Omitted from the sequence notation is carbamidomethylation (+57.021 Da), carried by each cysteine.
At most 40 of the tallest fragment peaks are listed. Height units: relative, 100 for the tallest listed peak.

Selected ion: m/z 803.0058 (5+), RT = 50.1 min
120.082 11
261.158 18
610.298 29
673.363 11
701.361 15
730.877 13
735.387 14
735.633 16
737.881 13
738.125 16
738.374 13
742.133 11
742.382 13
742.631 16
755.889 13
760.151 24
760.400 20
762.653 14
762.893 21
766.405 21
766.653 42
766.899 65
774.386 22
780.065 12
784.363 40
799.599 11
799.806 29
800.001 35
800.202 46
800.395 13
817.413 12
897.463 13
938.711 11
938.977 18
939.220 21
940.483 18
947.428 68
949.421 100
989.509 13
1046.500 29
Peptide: (-17.03)-QEVGSHGRDTRGIFRVHQFEKIEQFVYSSPHDNK (low, 60%)
Measured neutral mass: 4009.993 Da
Fragment annotation: 261.158 [y2], 610.298 [y5], 784.363 [y7], 947.428 [y8], 1046.500 [y9], 949.421 [b9], 897.463 [b23^3], 799.599 [precursor-17^5], 120.082 [immonium F], 799.806 [precursor-17^5 iso1], 800.001 [precursor-17^5 iso2], 800.202 [precursor-17^5 iso3]

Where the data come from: The sample material stems from Homo sapiens. The peptides come from proteins digested with trypsin. Ion dissociation was performed by HCD.